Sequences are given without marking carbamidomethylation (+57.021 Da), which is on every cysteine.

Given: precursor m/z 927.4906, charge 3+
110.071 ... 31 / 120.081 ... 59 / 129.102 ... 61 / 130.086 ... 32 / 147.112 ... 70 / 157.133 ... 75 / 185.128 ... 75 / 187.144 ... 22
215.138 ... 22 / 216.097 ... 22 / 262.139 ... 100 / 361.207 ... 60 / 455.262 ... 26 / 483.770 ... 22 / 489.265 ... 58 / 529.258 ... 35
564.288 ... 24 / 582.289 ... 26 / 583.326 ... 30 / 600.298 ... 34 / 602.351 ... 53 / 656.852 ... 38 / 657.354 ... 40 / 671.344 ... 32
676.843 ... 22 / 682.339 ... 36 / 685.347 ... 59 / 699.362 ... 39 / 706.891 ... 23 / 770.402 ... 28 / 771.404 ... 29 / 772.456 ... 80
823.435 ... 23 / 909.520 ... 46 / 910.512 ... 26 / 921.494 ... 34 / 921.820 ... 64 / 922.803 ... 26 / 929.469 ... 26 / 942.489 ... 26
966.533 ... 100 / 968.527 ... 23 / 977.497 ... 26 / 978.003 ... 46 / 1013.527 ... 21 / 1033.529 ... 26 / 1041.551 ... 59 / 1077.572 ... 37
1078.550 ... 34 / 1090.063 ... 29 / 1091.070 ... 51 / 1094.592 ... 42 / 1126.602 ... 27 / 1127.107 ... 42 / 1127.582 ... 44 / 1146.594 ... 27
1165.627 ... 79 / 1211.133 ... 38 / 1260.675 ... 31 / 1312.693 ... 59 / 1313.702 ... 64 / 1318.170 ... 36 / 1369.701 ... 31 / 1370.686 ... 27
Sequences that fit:
1) ALENTAVKADNIEVFAQGHGIIQVDK: 99%
Mods: none; Elemental formula: C122H198N34O40; Calculated mass: 2779.4505 Da; Precursor mass error: -0.2 ppm; Cleavages seen: 20 of 25; Observed mass: 2779.450 Da; Order taken from the database: A1-L2, E3-T5, A9-D10, I12-E13
Annotation:
110.071 ... 31 immonium H / 120.081 ... 59 immonium F / 129.102 ... 61 y_1-18 / 130.086 ... 32 y_1-17 / 147.112 ... 70 y_1 / 157.133 ... 75 a_2 / 185.128 ... 75 b_2 / 187.144 ... 22 unassigned
215.138 ... 22 unassigned / 216.097 ... 22 NT internal / 262.139 ... 100 y_2 / 361.207 ... 60 y_3 / 455.262 ... 26 y_8^2 / 483.770 ... 22 y_9^2 / 489.265 ... 58 y_4 / 529.258 ... 35 b_5
564.288 ... 24 b_11^2 / 582.289 ... 26 b_6-18 / 583.326 ... 30 y_11^2 / 600.298 ... 34 b_6 / 602.351 ... 53 y_5 / 656.852 ... 38 y_12^2 / 657.354 ... 40 y_12^2 iso1 / 671.344 ... 32 unassigned
676.843 ... 22 b_13-17^2 / 682.339 ... 36 b_7-17 / 685.347 ... 59 b_13^2 / 699.362 ... 39 b_7 / 706.891 ... 23 unassigned / 770.402 ... 28 unassigned / 771.404 ... 29 unassigned / 772.456 ... 80 y_7
823.435 ... 23 unassigned / 909.520 ... 46 y_8 / 910.512 ... 26 unassigned / 921.494 ... 34 prec-18^3 / 921.820 ... 64 prec-17^3 / 922.803 ... 26 unassigned / 929.469 ... 26 unassigned / 942.489 ... 26 unassigned
966.533 ... 100 y_9 / 968.527 ... 23 unassigned / 977.497 ... 26 y_18^2 / 978.003 ... 46 y_18^2 iso1 / 1013.527 ... 21 b_10 / 1033.529 ... 26 b_20^2 / 1041.551 ... 59 y_19^2 / 1077.572 ... 37 y_10-17
1078.550 ... 34 unassigned / 1090.063 ... 29 b_21^2 / 1091.070 ... 51 y_20^2 / 1094.592 ... 42 y_10 / 1126.602 ... 27 y_21^2 / 1127.107 ... 42 y_21^2 iso1 / 1127.582 ... 44 b_11 / 1146.594 ... 27 b_22^2
1165.627 ... 79 y_11 / 1211.133 ... 38 unassigned / 1260.675 ... 31 unassigned / 1312.693 ... 59 y_12 / 1313.702 ... 64 y_12 iso1 / 1318.170 ... 36 unassigned / 1369.701 ... 31 b_13 / 1370.686 ... 27 unassigned

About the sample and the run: Species of origin: Homo sapiens. Experimental condition: extract: whole proteome; method: triplex SILAC (light/medium/heavy), basic reversed-phase fractionation, Q Exactive; silac mix: light lenalidomide 1 uM, medium lenalidomide 10 uM, heavy DMSO; fraction: 10. Digestion: trypsin. The experiment used HCD for fragmentation.